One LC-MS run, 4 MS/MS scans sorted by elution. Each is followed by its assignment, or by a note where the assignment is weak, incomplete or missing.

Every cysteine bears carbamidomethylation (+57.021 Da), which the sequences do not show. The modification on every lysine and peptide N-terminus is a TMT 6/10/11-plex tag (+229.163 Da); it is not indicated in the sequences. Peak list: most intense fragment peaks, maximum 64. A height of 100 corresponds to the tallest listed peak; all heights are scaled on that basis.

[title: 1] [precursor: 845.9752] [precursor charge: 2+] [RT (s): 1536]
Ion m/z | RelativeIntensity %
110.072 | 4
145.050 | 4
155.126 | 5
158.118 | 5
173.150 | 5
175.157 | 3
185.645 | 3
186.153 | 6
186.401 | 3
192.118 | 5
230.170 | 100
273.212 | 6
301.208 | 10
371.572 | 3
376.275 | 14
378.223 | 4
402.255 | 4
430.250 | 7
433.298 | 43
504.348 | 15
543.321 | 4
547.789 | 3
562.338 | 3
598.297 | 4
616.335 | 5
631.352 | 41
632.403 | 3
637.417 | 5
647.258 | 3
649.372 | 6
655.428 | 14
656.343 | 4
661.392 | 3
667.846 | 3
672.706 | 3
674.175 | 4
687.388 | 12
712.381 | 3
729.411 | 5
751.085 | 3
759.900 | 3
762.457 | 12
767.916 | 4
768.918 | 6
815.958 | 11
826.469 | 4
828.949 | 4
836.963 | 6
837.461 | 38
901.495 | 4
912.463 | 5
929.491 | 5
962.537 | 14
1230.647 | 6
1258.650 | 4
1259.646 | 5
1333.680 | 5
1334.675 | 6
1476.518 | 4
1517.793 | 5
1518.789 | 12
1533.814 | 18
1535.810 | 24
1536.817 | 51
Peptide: AEE[+14.0157]RAELSEGK [favoured]; alternatively AEER[+14.0157]AELSEGK [outside chance]
Protein match: Tropomyosin alpha-1 chain (Tpm1, P58771)
Observed mass: 1689.936 Da
Fragment ions (first sequence): 230.170 = cleaved tag | 433.298 = y2 | 631.352 = y9²⁺ | 837.461 = p-NH3²⁺ | 962.537 = y7 | 376.275 = y1 | 762.457 = y5 | 301.208 = b1 | 430.250 = b2 | 649.372 = y4 | 273.212 = a1 | 836.963 = p-H2O²⁺ | 1230.647 = a9 | 912.463 = b6-NH3 | 929.491 = b6 | 729.411 = b4 | 1259.646 = b9 13C | 1258.650 = b9 | 901.495 = a6 | 402.255 = a2 | 562.338 = y3 | 712.381 = b4-NH3

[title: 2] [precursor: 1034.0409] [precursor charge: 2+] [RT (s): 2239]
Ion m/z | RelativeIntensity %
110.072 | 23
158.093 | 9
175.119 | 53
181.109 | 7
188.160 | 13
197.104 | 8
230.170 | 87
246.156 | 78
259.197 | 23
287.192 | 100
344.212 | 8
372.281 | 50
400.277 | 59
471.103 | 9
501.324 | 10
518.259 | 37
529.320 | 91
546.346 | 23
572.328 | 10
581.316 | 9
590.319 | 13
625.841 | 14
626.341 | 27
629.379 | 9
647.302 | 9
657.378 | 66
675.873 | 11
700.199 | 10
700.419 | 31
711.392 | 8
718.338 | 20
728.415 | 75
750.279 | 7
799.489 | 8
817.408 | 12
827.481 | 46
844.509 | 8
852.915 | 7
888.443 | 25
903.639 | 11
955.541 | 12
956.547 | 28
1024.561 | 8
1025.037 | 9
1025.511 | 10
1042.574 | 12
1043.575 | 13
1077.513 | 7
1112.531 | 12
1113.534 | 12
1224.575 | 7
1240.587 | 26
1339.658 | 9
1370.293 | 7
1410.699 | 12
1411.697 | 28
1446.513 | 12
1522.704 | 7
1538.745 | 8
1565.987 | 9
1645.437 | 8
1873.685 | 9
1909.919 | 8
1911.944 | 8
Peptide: GIEQAVQSHAVAEE[+14.0157]EAR [uncertain]; alternatively GIEQAVQSHAVAEEE[+14.0157]AR [uncertain]
Protein match: MICOS complex subunit Mic60 (Immt, Q8CAQ8)
Observed mass: 2066.067 Da
Fragment ions (first sequence): 287.192 = b1 | 529.320 = b3 | 230.170 = cleaved tag | 246.156 = y2 | 728.415 = b5 | 657.378 = b4 | 400.277 = b2 | 175.119 = y1 | 372.281 = a2 | 827.481 = b6 | 518.259 = y4 | 700.419 = a5 | 1240.587 = y11 | 888.443 = y8 | 259.197 = a1 | 110.072 = imm. H | 718.338 = y6 | 625.841 = b10²⁺ | 1043.575 = b8 13C | 590.319 = b9²⁺ | 817.408 = y7 | 1113.534 = y10 13C | 955.541 = b7 | 1112.531 = y10 | 1410.699 = y13 | 1042.574 = b8 | 501.324 = a3 | 1025.511 = y9 | 581.316 = b9-H2O²⁺ | 647.302 = y5 | 1339.658 = y12 | 158.093 = y1-NH3 | 1025.037 = p-H2O²⁺ | 629.379 = a4 | 799.489 = a6 | 1024.561 = b8-H2O | 1538.745 = y14 | 711.392 = b5-NH3

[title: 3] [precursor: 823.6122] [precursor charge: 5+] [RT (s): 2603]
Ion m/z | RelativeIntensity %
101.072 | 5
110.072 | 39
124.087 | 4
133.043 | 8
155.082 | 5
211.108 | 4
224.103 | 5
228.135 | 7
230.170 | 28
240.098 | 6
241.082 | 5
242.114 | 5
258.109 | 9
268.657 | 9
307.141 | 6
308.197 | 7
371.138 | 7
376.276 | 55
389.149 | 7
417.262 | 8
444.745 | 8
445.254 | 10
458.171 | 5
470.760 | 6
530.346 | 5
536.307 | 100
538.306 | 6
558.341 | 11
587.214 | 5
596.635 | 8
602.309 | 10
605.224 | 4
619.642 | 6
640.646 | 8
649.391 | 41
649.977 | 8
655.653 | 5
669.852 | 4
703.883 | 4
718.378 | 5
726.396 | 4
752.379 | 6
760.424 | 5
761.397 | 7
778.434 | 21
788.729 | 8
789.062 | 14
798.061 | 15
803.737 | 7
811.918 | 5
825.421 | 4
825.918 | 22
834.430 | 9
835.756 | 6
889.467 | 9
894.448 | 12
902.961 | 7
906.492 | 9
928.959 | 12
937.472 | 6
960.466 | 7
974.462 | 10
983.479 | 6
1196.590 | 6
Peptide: unassigned
Observed mass: 4113.025 Da

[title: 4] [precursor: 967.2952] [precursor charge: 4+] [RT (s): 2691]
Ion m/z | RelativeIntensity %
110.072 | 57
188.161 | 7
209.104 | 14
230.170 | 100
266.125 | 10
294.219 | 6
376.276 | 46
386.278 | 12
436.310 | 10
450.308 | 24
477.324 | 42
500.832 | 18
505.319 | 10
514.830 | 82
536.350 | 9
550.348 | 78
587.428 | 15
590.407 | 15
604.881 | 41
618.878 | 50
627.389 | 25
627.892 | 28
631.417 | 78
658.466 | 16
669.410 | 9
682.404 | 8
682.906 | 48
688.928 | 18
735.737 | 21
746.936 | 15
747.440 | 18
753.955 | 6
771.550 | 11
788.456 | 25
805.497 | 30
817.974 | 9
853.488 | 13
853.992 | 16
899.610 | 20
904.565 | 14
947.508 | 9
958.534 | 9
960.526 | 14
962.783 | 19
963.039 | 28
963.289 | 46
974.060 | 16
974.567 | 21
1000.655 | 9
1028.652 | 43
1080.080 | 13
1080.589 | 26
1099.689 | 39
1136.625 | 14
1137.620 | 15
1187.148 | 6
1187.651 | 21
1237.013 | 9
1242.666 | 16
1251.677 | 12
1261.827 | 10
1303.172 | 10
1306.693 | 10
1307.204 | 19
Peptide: none found
Observed mass: 3865.152 Da

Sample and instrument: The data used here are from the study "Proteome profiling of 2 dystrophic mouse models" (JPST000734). The sample originates from Mus musculus. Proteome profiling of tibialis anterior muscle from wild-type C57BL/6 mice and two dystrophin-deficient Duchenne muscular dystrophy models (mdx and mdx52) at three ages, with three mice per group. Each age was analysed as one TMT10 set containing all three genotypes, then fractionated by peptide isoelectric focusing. Digestion was done with trypsin. Instrument: Q Exactive; fragmentation: HCD.